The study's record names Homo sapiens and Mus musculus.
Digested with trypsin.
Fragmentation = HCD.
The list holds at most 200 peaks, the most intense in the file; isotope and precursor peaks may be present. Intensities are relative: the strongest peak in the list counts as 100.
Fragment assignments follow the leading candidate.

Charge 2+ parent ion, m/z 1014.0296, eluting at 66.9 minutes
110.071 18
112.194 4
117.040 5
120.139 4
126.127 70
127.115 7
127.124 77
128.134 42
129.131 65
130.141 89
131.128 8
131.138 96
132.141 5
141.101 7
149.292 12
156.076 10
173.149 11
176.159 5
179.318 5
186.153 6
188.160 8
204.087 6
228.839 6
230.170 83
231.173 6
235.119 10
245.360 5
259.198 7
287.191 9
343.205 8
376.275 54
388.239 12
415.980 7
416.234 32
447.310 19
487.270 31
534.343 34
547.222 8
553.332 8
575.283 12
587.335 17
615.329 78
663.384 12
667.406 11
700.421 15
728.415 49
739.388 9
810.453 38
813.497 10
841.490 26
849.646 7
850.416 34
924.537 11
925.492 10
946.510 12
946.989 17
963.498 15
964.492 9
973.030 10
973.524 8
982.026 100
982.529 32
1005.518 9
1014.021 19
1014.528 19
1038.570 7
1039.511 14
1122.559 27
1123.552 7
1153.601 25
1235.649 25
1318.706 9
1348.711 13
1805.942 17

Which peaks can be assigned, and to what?
376.28 is y1 +K[TMT6plex] | 447.31 is y2 +A | 534.34 is y3 +S | 663.38 is y4 +E | 810.45 is y5 +F | 925.49 is y6 +D | 1039.51 is y7 +N | 287.19 is b1 +[TMT6plex]-G | 416.23 is b2 +E | 487.27 is b3 +A | 615.33 is b4 +Q | 728.42 is b5 +L | 841.49 is b6 +L | 1122.56 is y8-CH4SO | 1235.65 is y9-CH4SO | 924.54 is b7-CH4SO | 1038.57 is b8-CH4SO | 1153.60 is b9-CH4SO | 259.20 is a1 | 388.24 is a2 | 587.34 is a4 | 700.42 is a5 | 813.50 is a6 | 982.03 is p-CH4SO++ | 1005.52 is p-NH3++ | 1014.02 is p++ | 230.17 is intact tag | 126.13 is reporter ion | 127.12 is reporter ion | 128.13 is reporter ion | 129.13 is reporter ion | 130.14 is reporter ion | 131.14 is reporter ion | 132.14 is reporter ion iso1 | 231.17 is intact tag iso1 | 982.53 is p-CH4SO++ iso1 | 1014.53 is p++ iso1 | 1123.55 is y8-CH4SO iso1

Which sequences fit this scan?
- [TMT6plex]-GEAQLLM[Oxidation]NDFESAK[TMT6plex] (0.99)